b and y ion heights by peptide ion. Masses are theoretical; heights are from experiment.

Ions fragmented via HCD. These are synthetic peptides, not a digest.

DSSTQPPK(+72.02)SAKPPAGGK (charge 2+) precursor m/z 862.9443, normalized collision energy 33
• (203.066,123) (b(2))
• (290.098,33) (b(3))
• (429.246,39) (y(5))
• (506.793,51) (y(10)^2)
• (519.205,40) (b(5))
• (526.298,545) (y(6))
• (555.319,174) (y(11)^2)
• (603.846,1000) (y(12)^2)
• (654.393,107) (y(7))
• (725.430,49) (y(8))
• (812.462,83) (y(9))
• (913.426,33) (b(8))
• (1012.579,48) (y(10))
• (1109.631,169) (y(11))
• (1206.684,772) (y(12))

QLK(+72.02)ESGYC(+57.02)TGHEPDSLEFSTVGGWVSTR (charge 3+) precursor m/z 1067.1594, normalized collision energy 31
• (175.119,96) (y(1))
• (242.150,226) (b(2))
• (276.167,45) (y(2))
• (353.188,15) (y(6)^2)
• (363.199,274) (y(3))
• (442.266,244) (b(3))
• (462.267,125) (y(4))
• (481.756,8) (y(9)^2)
• (571.309,118) (b(4))
• (598.807,25) (y(11)^2)
• (648.346,104) (y(5))
• (663.328,16) (y(12)^2)
• (705.368,224) (y(6))
• (715.362,5) (b(6))
• (719.870,13) (y(13)^2)
• (762.389,1000) (y(7))
• (763.386,396) (y(14)^2)
• (837.857,7) (b(14)^2)
• (861.458,470) (y(8))
• (869.426,90) (y(16)^2)
• (878.425,45) (b(7))
• (937.915,13) (b(16)^2)
• (962.505,292) (y(9))
• (1002.477,29) (y(18)^2)
• (1030.987,116) (y(19)^2)
• (1049.537,505) (y(10))
• (1075.970,7) (b(18)^2)
• (1081.511,51) (y(20)^2)
• (1161.526,16) (y(21)^2)
• (1196.525,21) (b(10))
• (1196.606,419) (y(11))
• (1219.544,5) (b(21)^2)
• (1271.569,35) (y(23)^2)
• (1315.085,3) (y(24)^2)
• (1325.648,148) (y(12))
• (1333.584,3) (b(11))
• (1438.733,25) (y(13))
• (1462.627,1) (b(12))
• (1525.765,46) (y(14))
• (1674.706,2) (b(14))
• (1737.844,207) (y(16))
• (1866.887,22) (y(17))

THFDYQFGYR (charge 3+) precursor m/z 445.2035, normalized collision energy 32
• (169.595,21) (y(2)^2)
• (175.119,288) (y(1))
• (198.106,3) (y(3)^2)
• (239.114,365) (b(2))
• (271.640,49) (y(4)^2)
• (332.640,9) (b(5)^2)
• (338.182,85) (y(2))
• (386.182,123) (b(3))
• (395.204,804) (y(3))
• (470.203,4) (b(7)^2)
• (501.209,512) (b(4))
• (542.272,1000) (y(4))
• (580.246,7) (b(9)^2)
• (664.273,222) (b(5))
• (670.331,48) (y(5))
• (792.331,149) (b(6))
• (948.421,4) (y(7))

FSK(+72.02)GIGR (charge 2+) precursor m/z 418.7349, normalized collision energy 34
• (175.119,1000) (y(1))
• (232.140,117) (y(2))
• (235.108,63) (b(2))
• (301.685,49) (y(5)^2)
• (345.201,12) (y(6)^2)
• (345.224,61) (y(3))
• (402.246,613) (y(4))
• (435.224,15) (b(3))
• (602.362,296) (y(5))
• (689.394,559) (y(6))

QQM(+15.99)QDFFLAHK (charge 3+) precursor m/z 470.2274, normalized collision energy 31
• (147.113,533) (y(1))
• (234.650,179) (y(4)^2)
• (257.124,267) (b(2))
• (284.172,580) (y(2))
• (308.184,204) (y(5)^2)
• (355.209,909) (y(3))
• (381.719,120) (y(6)^2)
• (404.160,293) (b(3))
• (439.232,127) (y(7)^2)
• (468.293,1000) (y(4))
• (532.218,34) (b(4))
• (576.779,111) (y(9)^2)
• (615.361,739) (y(5))
• (647.245,253) (b(5))
• (762.430,227) (y(6))
• (794.314,128) (b(6))
• (877.457,186) (y(7))

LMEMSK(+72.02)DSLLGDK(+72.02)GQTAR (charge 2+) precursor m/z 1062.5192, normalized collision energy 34
• (175.119,384) (y(1))
• (245.132,272) (b(2))
• (246.156,63) (y(2))
• (347.204,59) (y(3))
• (374.174,313) (b(3))
• (532.284,195) (y(5))
• (732.400,560) (y(6))
• (847.427,126) (y(7))
• (904.448,1000) (y(8))
• (1017.532,546) (y(9))
• (1130.616,277) (y(10))
• (1217.648,551) (y(11))
• (1332.675,422) (y(12))
• (1532.792,181) (y(13))
• (1619.823,249) (y(14))
• (1750.864,69) (y(15))
• (1879.907,74) (y(16))